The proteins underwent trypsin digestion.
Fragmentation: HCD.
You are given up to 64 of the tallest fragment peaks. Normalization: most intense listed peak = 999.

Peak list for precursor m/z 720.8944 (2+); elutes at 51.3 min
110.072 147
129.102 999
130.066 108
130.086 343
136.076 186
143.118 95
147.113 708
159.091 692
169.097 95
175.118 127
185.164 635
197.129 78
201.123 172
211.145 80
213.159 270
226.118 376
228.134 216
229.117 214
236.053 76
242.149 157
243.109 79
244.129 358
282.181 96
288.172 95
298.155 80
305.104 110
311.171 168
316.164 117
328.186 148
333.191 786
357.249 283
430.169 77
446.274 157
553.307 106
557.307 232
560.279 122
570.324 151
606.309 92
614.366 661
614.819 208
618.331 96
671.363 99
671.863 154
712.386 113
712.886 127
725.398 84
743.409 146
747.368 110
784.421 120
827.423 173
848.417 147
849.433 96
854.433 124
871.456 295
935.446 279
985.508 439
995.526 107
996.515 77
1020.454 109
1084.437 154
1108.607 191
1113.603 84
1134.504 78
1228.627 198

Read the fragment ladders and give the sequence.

The precursor at m/z 720.8944 with charge 2+ has a neutral mass of 1439.774 Da.

y ladder, starting at 19.018 for water plus a proton, read from the C-terminus:
y1 147.113: +128.095 = K
y2 333.191: +186.078 = W
y3 446.274: +113.083 = L/I
y5 614.366: +168.092 = a gap (could be A + P, in either order)
y6 743.409: +129.043 = E
y8 985.508: +242.099 = a gap (could be N + Q, in either order)
y9 1113.603: +128.095 = K
y10 1228.627: +115.024 = D
Remainder from the last y ion to MH+: 212.15 = a gap (could be L/I + V, in either order)

The b-ion series, read from the N-terminus, with a start of 1.007 (one proton):
b2 213.159: +212.152 = a gap (could be L/I + V, in either order)
b3 328.186: +115.027 = D
b5 570.324: +242.138 = a gap (could be E + L/I, or K + N, in either order)
b7 827.423: +257.099 = a gap (could be A + W, or C(+57.02) + P, or E + Q, in either order)
b? 1108.607: +281.184 = a stretch that the mass alone does not identify
MH+ minus water minus the last b ion: 314.16 = a gap (could be K + W, in either order)

Across the two ladders, b 570.324 to the complement of y 985.508: 114.04 = N
Across the two ladders, b 570.324 to the complement of y 743.409: 128.06 = Q

Sequence with mass gaps: [212.152]DKNQE[168.092]LWK. L stands for leucine or isoleucine, which have the same mass.

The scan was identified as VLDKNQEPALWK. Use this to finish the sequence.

- VL: calculated 212.152, observed 212.152
- PA: calculated 168.090, observed 168.092
Whole peptide: calculated 1439.777 Da, measured 1439.774.

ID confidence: almost certain
Fragment ions:
mz,ion
129.102,y1-H2O
130.086,y1-NH3
147.113,y1
159.091,imm. W
169.097,internal PA
185.164,a2
201.123,internal LD-CO
213.159,b2
229.117,internal LD
243.109,internal NQ
244.129,internal DK
282.181,internal PAL
316.164,y2-NH3
328.186,b3
333.191,y2
446.274,y3
557.307,y9(2+)
570.324,b5
606.309,y10-NH3(2+)
614.366,y5
614.819,y10(2+)
671.363,y11(2+)
671.863,y11(2+) iso1
712.386,precursor-NH3(2+)
712.886,precursor-NH3(2+) iso1
725.398,y6-H2O
743.409,y6
827.423,b7
854.433,y7-NH3
985.508,y8
1108.607,b10
1113.603,y9
1228.627,y10